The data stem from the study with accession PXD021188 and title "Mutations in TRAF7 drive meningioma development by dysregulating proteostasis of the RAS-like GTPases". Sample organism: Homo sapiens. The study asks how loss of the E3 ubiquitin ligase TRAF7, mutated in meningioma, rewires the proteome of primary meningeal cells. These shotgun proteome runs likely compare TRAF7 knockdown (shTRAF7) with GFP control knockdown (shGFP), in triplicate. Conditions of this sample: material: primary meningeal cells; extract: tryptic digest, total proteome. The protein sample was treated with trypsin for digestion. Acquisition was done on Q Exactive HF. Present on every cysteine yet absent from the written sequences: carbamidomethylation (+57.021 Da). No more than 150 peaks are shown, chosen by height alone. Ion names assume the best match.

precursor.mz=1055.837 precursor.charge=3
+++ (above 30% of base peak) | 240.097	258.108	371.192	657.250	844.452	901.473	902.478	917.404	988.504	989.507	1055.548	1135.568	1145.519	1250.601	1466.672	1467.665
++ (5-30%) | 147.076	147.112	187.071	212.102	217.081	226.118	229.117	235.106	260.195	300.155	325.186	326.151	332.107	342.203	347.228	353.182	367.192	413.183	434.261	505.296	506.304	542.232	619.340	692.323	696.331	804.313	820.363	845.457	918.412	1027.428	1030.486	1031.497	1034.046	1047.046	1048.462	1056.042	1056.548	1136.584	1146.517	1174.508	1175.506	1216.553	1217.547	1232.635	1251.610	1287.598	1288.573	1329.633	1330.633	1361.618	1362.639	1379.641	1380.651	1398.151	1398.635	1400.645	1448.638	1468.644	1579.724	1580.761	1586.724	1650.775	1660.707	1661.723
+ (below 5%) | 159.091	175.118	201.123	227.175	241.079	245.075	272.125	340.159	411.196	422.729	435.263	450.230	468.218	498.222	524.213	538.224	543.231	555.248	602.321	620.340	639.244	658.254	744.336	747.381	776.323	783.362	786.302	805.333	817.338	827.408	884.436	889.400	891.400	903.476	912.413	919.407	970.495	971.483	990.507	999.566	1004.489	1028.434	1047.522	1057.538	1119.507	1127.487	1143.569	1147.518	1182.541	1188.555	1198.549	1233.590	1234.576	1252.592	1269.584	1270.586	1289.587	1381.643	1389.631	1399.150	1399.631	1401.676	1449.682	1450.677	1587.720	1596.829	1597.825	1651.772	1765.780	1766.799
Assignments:
147.112 y1
187.071 int DA
201.123 int LS
217.081 int SE
226.118 int PQ
227.175 int LL
229.117 int LD
235.106 int FS
240.097 b2-H2O
241.079 b2-NH3
245.075 int ED
258.108 b2
260.195 y2
300.155 int LDA
326.151 int PPM
332.107 int SED
340.159 int PQN
342.203 int LLD
347.228 y3
353.182 b3-H2O
371.192 b3
411.196 int PQNA
413.183 int PPMS
422.729 y8 2+
434.261 y4
435.263 y4 13C
450.230 b4-H2O
505.296 y5
602.321 y6-NH3
619.340 y6
620.340 y6 13C
657.250 int PPMSED
658.254 int PPMSED 13C
696.331 b6
783.362 b7
844.452 y8
845.457 y8 13C
884.436 y9-NH3
901.473 y9
902.478 y9 13C
903.476 y9 13C2
912.413 b8
970.495 y10-H2O
971.483 y10-NH3
988.504 y10
989.507 y10 13C
990.507 y10 13C2
1027.428 b9
1028.434 b9 13C
1135.568 y11
1146.517 a10
1147.518 a10 13C
1174.508 b10
1175.506 b10 13C
1250.601 y12
1251.610 y12 13C
1269.584 b11-H2O
1270.586 b11-H2O 13C
1287.598 b11
1361.618 y13-H2O
1379.641 y13
1380.651 y13 13C
1381.643 y13 13C2
1389.631 y26-NH3 2+
1398.151 y26 2+
1466.672 y14
1467.665 y14 13C
1586.724 b14
1587.720 b14 13C
1650.775 y16
1651.772 y16 13C
Candidate sequences:
1. EQLPPMSEDFLLDALSEDFSGPQNASSLK, confident
Modified residues: none | Elemental formula: C138H213N33O50S | Theoretical neutral mass: 3164.4860 Da | Share of listed intensity explained: 64% | Protein: Calpastatin (CAST, P20810) | Position in protein: 501-529 | Taxon: Homo sapiens